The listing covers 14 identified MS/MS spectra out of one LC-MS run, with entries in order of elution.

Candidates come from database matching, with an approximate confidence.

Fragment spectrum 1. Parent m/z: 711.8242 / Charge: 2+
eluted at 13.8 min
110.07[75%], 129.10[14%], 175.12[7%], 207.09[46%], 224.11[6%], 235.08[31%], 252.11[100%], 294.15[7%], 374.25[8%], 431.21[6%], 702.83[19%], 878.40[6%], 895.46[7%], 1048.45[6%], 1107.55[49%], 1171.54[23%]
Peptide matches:
- HNPDTENLAHM[+15.9949]K: good, 90%
Elemental formula: C58H91N19O21S | Calculated mass: 1421.6358 Da | Precursor mass error: -1.3 ppm | Residues the ladder does not order: H1-N2, P3-A9, M11-K12
Assigned peaks: y2 = 294.15 | y3 = 431.21 | y10 = 1171.54 | b2 = 252.11 | y1-H2O = 129.10 | y8-CH4SO = 895.46 | y10-CH4SO = 1107.55 | b2-NH3 = 235.08 | a2 = 224.11 | p-H2O++ = 702.83 | imm H = 110.07

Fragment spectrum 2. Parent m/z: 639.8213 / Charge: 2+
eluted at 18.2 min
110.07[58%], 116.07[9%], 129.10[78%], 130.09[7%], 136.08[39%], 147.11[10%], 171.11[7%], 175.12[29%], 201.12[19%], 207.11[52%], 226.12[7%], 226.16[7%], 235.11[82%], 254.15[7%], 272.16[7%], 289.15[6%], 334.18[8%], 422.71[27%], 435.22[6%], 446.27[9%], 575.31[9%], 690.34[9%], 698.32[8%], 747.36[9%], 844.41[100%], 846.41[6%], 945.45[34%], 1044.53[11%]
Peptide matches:
- YAVTPGDEGGGKK: firm, 99%
Elemental formula: C55H87N15O20 | Calculated mass: 1277.6252 Da | Precursor mass error: +2.2 ppm | Residues the ladder does not order: Y1-A2, G9-K12
Assigned peaks: y1 = 147.11 | y5 = 446.27 | y6 = 575.31 | y7 = 690.34 | y8 = 747.36 | y9 = 844.41 | y9++ = 422.71 | y10 = 945.45 | y11 = 1044.53 | b2 = 235.11 | b3 = 334.18 | b4 = 435.22 | y1-H2O = 129.10 | y1-NH3 = 130.09 | a2 = 207.11 | internal AV = 171.11 | internal VT = 201.12 | internal AVT-H2O = 254.15 | internal AVT = 272.16 | imm Y = 136.08

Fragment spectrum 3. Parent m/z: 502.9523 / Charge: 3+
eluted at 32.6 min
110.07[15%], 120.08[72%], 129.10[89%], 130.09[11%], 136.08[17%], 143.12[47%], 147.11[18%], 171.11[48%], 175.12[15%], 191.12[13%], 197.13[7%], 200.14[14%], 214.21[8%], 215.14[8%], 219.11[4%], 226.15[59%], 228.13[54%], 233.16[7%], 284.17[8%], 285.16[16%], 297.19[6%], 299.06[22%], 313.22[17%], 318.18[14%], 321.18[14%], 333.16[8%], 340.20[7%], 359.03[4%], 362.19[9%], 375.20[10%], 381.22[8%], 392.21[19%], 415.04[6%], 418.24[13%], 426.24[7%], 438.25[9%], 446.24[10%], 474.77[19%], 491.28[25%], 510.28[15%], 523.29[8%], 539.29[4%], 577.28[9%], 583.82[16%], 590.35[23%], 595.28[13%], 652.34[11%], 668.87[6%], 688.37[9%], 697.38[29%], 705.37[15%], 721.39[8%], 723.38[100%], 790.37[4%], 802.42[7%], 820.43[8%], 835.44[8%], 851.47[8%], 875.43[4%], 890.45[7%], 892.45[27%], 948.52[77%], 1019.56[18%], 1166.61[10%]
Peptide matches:
- LGGIFAPKPSTGPHK: firm, 99%
Elemental formula: C70H111N19O18 | Calculated mass: 1505.8354 Da | Precursor mass error: -0.2 ppm | Residues the ladder does not order: P9-S10
Assigned peaks: y1 = 147.11 | y2 = 284.17 | y3 = 381.22 | y3++ = 191.12 | y4 = 438.25 | y5 = 539.29 | y7 = 723.38 | y7++ = 362.19 | y8 = 851.47 | y8++ = 426.24 | y9 = 948.52 | y9++ = 474.77 | y10 = 1019.56 | y10++ = 510.28 | y11++ = 583.82 | y13++ = 668.87 | y14++ = 697.38 | b2 = 171.11 | b3 = 228.13 | y1-H2O = 129.10 | y1-NH3 = 130.09 | y7-H2O = 705.37 | y14-H2O++ = 688.37 | a2 = 143.12 | a3 = 200.14 | internal FA = 219.11 | internal PK = 226.15 | internal GIF = 318.18 | internal GGIF = 375.20 | internal PSTGPH = 577.28 | imm H = 110.07 | imm F = 120.08

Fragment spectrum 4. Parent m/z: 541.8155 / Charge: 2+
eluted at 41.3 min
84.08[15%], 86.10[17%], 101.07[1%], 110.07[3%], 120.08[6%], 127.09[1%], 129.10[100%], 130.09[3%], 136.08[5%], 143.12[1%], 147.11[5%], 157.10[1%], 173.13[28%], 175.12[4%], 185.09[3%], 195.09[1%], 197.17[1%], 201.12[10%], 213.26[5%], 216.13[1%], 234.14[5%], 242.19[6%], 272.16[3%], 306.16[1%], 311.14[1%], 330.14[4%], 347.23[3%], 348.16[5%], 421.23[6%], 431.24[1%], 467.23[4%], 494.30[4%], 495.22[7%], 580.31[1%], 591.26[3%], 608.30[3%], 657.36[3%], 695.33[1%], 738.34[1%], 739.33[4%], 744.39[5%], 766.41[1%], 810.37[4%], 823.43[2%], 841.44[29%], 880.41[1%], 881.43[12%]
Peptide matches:
- LKPSYFLSK: firm, 99%
Elemental formula: C53H83N11O13 | Calculated mass: 1081.6172 Da | Precursor mass error: -0.7 ppm | Residues the ladder does not order: L1-K2
Assigned peaks: y1 = 147.11 | y2 = 234.14 | y3 = 347.23 | y4 = 494.30 | y5 = 657.36 | y6 = 744.39 | y7 = 841.44 | y7++ = 421.23 | b2 = 242.19 | y1-H2O = 129.10 | y1-NH3 = 130.09 | y2-H2O = 216.13 | y7-H2O = 823.43 | internal PSY-H2O = 330.14 | internal PSY = 348.16 | internal PSYF = 495.22 | internal PSYFLS = 695.33 | imm K-NH3 = 84.08 | imm L/I = 86.10 | imm F = 120.08 | imm Y = 136.08

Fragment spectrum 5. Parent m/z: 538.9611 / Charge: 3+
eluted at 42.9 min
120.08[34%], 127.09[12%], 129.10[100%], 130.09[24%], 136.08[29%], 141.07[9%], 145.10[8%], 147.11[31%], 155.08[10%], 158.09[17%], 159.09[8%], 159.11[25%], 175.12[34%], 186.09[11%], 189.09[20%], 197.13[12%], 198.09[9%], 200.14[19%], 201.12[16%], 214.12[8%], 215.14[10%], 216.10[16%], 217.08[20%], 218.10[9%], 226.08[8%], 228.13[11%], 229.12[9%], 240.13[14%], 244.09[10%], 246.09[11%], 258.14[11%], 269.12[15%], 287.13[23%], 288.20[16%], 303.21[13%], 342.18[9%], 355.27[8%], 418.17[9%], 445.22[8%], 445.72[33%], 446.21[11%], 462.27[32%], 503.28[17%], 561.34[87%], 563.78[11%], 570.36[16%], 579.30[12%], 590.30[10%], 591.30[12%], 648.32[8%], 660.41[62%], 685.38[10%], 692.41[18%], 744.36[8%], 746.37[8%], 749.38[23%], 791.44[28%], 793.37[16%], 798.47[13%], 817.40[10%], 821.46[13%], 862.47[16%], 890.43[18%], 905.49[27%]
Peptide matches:
- KLLSQIDANEGGLEK: good, 90%
Elemental formula: C69H119N19O25 | Calculated mass: 1613.8625 Da | Precursor mass error: -0.6 ppm | Residues the ladder does not order: K1-L3, S4-Q5, I6-D7, N9-E10, G11-E14
Assigned peaks: y1 = 147.11 | y5 = 503.28 | y7 = 746.37 | y8 = 817.40 | b3 = 355.27 | b5 = 570.36 | b7 = 798.47 | y1-H2O = 129.10 | y1-NH3 = 130.09 | y2-H2O = 258.14

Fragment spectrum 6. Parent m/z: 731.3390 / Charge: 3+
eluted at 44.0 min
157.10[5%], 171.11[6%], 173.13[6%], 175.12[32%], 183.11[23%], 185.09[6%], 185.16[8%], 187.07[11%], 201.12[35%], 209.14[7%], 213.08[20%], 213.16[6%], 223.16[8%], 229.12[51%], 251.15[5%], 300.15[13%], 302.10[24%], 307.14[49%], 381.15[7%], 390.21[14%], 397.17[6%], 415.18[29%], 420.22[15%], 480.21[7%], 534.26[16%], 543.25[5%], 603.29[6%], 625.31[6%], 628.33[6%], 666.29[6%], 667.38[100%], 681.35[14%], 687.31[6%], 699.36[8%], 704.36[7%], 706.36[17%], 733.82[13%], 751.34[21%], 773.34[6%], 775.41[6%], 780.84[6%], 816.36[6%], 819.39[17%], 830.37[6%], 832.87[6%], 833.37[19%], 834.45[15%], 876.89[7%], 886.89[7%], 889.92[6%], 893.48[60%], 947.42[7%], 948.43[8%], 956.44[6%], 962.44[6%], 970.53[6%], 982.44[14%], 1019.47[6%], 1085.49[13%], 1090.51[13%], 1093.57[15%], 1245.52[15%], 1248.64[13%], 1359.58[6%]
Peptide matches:
- LDADLYKQC[+57.0215]HEDAVNLC[+57.0215]K: firm, 99%
Elemental formula: C92H146N26O32S2 | Calculated mass: 2191.0038 Da | Precursor mass error: -3.9 ppm | Residues the ladder does not order: L1-D2, D4-L5, K7-Q8, A13-V14, C17-K18
Assigned peaks: y2 = 307.14 | y3 = 420.22 | y4 = 534.26 | y6 = 704.36 | y7 = 819.39 | y8 = 948.43 | y9 = 1085.49 | y9++ = 543.25 | y10 = 1245.52 | y12++ = 751.34 | y13++ = 832.87 | y16++ = 982.44 | b2 = 229.12 | b3 = 300.15 | b11++ = 687.31 | b15++ = 886.89 | b4-H2O = 397.17 | a2 = 201.12

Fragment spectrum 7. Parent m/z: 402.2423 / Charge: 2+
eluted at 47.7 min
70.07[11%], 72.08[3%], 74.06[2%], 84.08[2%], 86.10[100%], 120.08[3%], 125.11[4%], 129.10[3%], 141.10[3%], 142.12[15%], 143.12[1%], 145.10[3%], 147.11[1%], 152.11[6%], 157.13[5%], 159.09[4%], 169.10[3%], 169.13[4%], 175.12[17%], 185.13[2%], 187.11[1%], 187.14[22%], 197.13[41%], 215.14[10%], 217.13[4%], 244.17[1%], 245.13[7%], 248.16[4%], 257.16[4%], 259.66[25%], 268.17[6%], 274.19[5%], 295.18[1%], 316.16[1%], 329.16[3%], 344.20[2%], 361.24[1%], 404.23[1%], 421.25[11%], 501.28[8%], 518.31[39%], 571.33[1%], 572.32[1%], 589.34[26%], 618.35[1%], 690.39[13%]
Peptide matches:
- LTAPFVR: firm, 99%
Elemental formula: C38H62N10O9 | Calculated mass: 802.4701 Da | Precursor mass error: -0.1 ppm | Residues the ladder does not order: none
Assigned peaks: y1 = 175.12 | y2 = 274.19 | y3 = 421.25 | y4 = 518.31 | y4++ = 259.66 | y5 = 589.34 | y5++ = 295.18 | y6 = 690.39 | b2 = 215.14 | y2-NH3 = 257.16 | y3-NH3 = 404.23 | y4-NH3 = 501.28 | y5-NH3 = 572.32 | b2-H2O = 197.13 | b3-H2O = 268.17 | a2 = 187.14 | internal AP-CO = 141.10 | internal AP = 169.10 | internal PF-CO = 217.13 | internal PF = 245.13 | internal APF = 316.16 | internal PFV = 344.20 | imm P = 70.07 | imm V = 72.08 | imm T = 74.06 | imm L/I = 86.10 | imm F = 120.08

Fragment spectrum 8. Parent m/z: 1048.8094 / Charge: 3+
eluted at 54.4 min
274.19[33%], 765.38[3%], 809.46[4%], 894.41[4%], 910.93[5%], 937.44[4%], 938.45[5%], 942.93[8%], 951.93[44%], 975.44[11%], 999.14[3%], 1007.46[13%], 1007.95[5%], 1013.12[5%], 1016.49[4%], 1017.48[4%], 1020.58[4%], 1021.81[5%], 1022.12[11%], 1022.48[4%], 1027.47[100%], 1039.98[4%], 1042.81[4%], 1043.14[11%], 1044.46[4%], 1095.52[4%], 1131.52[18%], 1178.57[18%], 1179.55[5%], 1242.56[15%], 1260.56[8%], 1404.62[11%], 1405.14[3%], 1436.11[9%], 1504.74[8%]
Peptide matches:
- AC[+57.0215]GGTVVNRTDELREEDM[+15.9949]GTGC[+57.0215]GLFEVR: good, 90%
Elemental formula: C126H206N40O48S3 | Calculated mass: 3143.4070 Da | Precursor mass error: -0.2 ppm | Residues the ladder does not order: A1-T10, L13-R14, G19-T20, G21-E26, V27-R28
Assigned peaks: y2 = 274.19 | y8 = 937.44 | y10 = 1095.52 | y11 = 1242.56 | y16++ = 942.93 | y17++ = 1007.46 | b10 = 1016.49 | b11 = 1131.52 | b12 = 1260.56 | b14++ = 765.38 | b16++ = 894.41 | b17++ = 951.93 | b26++ = 1436.11 | y16-CH4SO++ = 910.93 | p-CH4SO+++ = 1027.47 | p-H2O+++ = 1042.81 | p-NH3+++ = 1043.14 | y8 isotope = 938.45

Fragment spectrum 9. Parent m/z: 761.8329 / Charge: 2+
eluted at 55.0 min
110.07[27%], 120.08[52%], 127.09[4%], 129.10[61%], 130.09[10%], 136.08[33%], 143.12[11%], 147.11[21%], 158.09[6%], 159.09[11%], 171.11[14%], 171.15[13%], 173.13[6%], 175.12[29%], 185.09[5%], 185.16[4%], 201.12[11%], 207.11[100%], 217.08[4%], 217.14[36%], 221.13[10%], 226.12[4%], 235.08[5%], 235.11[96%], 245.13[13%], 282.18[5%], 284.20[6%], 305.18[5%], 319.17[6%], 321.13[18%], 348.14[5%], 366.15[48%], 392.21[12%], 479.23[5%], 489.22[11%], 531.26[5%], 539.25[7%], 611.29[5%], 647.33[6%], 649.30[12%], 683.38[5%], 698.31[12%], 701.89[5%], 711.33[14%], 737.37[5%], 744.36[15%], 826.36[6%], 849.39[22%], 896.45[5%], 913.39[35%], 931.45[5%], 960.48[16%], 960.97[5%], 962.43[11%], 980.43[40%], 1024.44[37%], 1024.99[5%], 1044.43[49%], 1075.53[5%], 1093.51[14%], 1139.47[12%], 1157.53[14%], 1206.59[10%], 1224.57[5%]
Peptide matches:
- SFMIMSDTAM[+15.9949]SGTK: firm, 99%
Elemental formula: C62H103N15O23S3 | Calculated mass: 1521.6513 Da | Precursor mass error: -0.1 ppm | Residues the ladder does not order: S1-F2, M5-S6, T8-A9, G12-T13
Assigned peaks: y1 = 147.11 | y3 = 305.18 | y4 = 392.21 | y5 = 539.25 | y7 = 711.33 | y8 = 826.36 | y10 = 1044.43 | y11 = 1157.53 | b2 = 235.11 | b3 = 366.15 | b4 = 479.23 | y1-H2O = 129.10 | y1-NH3 = 130.09 | y7-CH4SO = 647.33 | y9-CH4SO = 849.39 | y10-CH4SO = 980.43 | y11-CH4SO = 1093.51 | b3-H2O = 348.14 | a2 = 207.11 | internal DT = 217.08 | internal MI-CO = 217.14 | internal MI = 245.13 | imm F = 120.08

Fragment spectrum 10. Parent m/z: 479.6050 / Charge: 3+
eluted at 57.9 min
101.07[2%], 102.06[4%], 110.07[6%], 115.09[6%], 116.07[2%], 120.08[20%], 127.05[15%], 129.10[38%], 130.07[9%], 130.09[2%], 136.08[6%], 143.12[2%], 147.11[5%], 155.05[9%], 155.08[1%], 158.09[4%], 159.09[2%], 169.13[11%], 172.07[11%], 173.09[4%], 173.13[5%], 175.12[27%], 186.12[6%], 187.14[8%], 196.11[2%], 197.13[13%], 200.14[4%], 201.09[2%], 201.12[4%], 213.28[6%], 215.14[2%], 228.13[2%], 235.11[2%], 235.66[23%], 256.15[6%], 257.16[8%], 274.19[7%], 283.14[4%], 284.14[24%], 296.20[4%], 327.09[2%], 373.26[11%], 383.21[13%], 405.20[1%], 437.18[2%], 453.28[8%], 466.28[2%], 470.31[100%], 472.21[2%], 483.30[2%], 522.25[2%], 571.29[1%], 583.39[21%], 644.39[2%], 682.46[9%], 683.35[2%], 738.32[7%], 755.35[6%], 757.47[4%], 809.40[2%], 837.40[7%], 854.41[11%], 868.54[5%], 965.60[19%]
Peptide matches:
- GNDGKPWVLPVVR: firm, 99%
Elemental formula: C66H105N19O17 | Calculated mass: 1435.7936 Da | Precursor mass error: -0.3 ppm | Residues the ladder does not order: G1-N2, D3-K5
Assigned peaks: y1 = 175.12 | y2 = 274.19 | y3 = 373.26 | y4 = 470.31 | y4++ = 235.66 | y5 = 583.39 | y6 = 682.46 | y7 = 868.54 | y8 = 965.60 | y8++ = 483.30 | b2 = 172.07 | b5 = 472.21 | b7 = 755.35 | b8 = 854.41 | y1-NH3 = 158.09 | y2-NH3 = 257.16 | y4-NH3 = 453.28 | b2-NH3 = 155.05 | b4-NH3 = 327.09 | b7-NH3 = 738.32 | internal PV-CO = 169.13 | internal GK = 186.12 | internal PV = 197.13 | internal PW-CO = 256.15 | internal PW = 284.14 | internal PVV = 296.20 | internal PWV = 383.21 | imm W = 159.09

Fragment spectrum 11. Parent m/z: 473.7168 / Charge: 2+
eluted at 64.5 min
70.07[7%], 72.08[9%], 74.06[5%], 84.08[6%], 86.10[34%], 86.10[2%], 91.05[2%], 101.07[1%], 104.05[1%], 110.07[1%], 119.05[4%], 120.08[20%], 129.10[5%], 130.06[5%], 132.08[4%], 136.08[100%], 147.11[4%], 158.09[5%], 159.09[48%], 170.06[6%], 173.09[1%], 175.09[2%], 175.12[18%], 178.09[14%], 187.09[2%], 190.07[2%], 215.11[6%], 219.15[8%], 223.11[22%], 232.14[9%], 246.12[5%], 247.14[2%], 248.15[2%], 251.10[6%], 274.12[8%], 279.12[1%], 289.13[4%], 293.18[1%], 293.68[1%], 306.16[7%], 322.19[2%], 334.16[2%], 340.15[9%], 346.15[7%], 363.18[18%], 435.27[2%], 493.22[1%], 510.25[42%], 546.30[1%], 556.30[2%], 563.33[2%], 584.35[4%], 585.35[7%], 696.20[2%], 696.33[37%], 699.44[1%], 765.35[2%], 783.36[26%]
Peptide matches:
- YSWFMGR: firm, 99%
Elemental formula: C45H59N11O10S | Calculated mass: 945.4167 Da | Precursor mass error: +2.5 ppm | Residues the ladder does not order: none
Assigned peaks: y1 = 175.12 | y2 = 232.14 | y3 = 363.18 | y4 = 510.25 | y5 = 696.33 | y6 = 783.36 | b2 = 251.10 | y1-NH3 = 158.09 | y2-NH3 = 215.11 | y3-NH3 = 346.15 | y4-NH3 = 493.22 | y5-NH3++ = 340.15 | y6-H2O = 765.35 | a2 = 223.11 | internal SW-CO = 246.12 | internal SW = 274.12 | internal FM = 279.12 | internal WF-CO = 306.16 | internal WF = 334.16 | imm M = 104.05 | imm F = 120.08 | imm Y = 136.08 | imm W = 159.09

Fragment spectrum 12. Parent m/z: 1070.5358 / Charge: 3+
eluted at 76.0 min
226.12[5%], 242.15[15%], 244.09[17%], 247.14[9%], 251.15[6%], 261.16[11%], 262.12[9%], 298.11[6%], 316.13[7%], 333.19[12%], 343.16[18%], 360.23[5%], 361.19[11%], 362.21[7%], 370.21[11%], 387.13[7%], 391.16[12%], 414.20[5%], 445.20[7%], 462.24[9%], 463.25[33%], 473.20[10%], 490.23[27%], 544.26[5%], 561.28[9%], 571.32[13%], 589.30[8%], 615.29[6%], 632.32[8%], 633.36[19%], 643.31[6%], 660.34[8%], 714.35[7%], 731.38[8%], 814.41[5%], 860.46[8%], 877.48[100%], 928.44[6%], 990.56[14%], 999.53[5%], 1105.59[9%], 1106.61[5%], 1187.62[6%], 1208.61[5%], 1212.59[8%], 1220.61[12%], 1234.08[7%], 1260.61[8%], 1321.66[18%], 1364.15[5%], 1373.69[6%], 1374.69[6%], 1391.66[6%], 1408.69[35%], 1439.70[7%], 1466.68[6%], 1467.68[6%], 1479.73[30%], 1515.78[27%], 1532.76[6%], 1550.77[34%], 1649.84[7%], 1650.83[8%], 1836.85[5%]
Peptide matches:
- LQQLFNHTMFILEQEEYQREGIEWK: good, 90%
Elemental formula: C146H217N37O43S | Calculated mass: 3208.5652 Da | Precursor mass error: +6.4 ppm | Residues the ladder does not order: L1-Q2, F5-F10, L12-Q14, Y17-I22, W24-K25
Assigned peaks: y2 = 333.19 | y3 = 462.24 | y9 = 1208.61 | y11 = 1466.68 | y14 = 1836.85 | y21++ = 1364.15 | b2 = 242.15 | b3 = 370.21 | b10 = 1260.61 | b11 = 1373.69 | b22++ = 1374.69 | y3-NH3 = 445.20 | b15-NH3++ = 928.44 | y11 isotope = 1467.68

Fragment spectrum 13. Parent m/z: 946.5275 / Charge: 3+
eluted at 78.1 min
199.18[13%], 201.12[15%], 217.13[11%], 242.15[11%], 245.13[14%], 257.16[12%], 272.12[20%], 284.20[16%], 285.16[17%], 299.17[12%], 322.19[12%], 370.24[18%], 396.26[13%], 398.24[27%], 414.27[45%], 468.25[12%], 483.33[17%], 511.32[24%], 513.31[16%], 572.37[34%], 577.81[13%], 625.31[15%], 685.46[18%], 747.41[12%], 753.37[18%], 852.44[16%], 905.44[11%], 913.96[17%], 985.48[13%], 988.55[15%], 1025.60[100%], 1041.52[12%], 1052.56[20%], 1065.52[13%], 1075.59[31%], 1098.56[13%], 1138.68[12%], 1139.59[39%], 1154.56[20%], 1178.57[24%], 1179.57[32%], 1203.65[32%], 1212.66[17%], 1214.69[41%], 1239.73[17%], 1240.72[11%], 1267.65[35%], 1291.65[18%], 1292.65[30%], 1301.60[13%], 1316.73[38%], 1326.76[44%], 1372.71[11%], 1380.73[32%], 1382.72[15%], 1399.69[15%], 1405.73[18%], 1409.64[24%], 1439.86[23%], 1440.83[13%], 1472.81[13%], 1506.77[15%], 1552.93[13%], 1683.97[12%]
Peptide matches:
- SVKVPTDADQLMLLSTLPQDLPSLKK: good, 90%
Elemental formula: C126H217N31O40S | Calculated mass: 2836.5620 Da | Precursor mass error: -0.5 ppm | Residues the ladder does not order: S1-V4, T6-Q10, P18-D20, P22-K26
Assigned peaks: y5 = 572.37 | y6 = 685.46 | y9 = 1025.60 | y9++ = 513.31 | y10 = 1138.68 | y11 = 1239.73 | y12 = 1326.76 | y13 = 1439.86 | y14 = 1552.93 | y15 = 1683.97 | y22++ = 1212.66 | b4 = 414.27 | b5 = 511.32 | b10 = 1041.52 | b11++ = 577.81 | y22-H2O++ = 1203.65 | b4-H2O = 396.26 | b12-H2O = 1267.65 | b13-H2O = 1380.73 | b14-H2O++ = 747.41
Apparently also in the isolation window: ILGAGVLQSSLVQGM[+15.9949]VFR, 2+, precursor 946.03. Ions: b3 = 284.20 | y2 = 322.19 | y5 = 625.31 | y6 = 753.37 | y7 = 852.44 | y9 = 1052.56 | y10 = 1139.59

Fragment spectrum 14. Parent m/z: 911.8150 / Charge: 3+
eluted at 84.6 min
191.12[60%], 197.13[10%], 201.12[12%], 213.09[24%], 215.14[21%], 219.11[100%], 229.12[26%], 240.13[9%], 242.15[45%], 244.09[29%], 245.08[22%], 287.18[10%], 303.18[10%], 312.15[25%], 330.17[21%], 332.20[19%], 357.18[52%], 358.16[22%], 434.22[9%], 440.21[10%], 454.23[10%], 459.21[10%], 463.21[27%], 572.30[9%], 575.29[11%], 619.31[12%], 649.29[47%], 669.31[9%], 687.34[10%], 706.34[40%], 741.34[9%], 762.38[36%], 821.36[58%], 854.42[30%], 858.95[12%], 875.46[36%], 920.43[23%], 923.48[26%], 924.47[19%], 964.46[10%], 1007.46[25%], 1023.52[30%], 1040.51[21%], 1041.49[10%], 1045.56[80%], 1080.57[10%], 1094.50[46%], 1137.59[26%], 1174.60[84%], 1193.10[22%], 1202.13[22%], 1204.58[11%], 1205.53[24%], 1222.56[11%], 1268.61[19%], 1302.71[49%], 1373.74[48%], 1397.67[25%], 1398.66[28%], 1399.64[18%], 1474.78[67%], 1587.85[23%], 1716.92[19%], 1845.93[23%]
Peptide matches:
- FAIQDITVEELTAKEGLLLWC[+57.0215]QR: firm, 99%
Elemental formula: C123H197N31O37S | Calculated mass: 2732.4207 Da | Precursor mass error: +0.9 ppm | Residues the ladder does not order: F1-A2, T7-V8, G16-L17, Q22-R23
Assigned peaks: y2 = 303.18 | y3 = 463.21 | y4 = 649.29 | y5 = 762.38 | y6 = 875.46 | y8 = 1045.56 | y9 = 1174.60 | y10 = 1302.71 | y11 = 1373.74 | y12 = 1474.78 | y13 = 1587.85 | y14 = 1716.92 | y14++ = 858.95 | y15 = 1845.93 | y15++ = 923.48 | y17++ = 1023.52 | y19++ = 1137.59 | b2 = 219.11 | b3 = 332.20 | b5 = 575.29 | y20-NH3++ = 1193.10 | a2 = 191.12 | internal IT-H2O = 197.13 | internal TV = 201.12 | internal IT = 215.14 | internal DI = 229.12 | internal IQ = 242.15 | internal QD = 244.09 | internal DIT-H2O = 312.15 | internal DIT = 330.17 | internal IQD = 357.18 | internal VEE = 358.16 | internal TVEE = 459.21

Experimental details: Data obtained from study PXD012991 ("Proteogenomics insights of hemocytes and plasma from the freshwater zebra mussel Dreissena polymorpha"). Origin (species): Dreissena polymorpha. Proteolysis: trypsin. These spectra were measured on Q Exactive.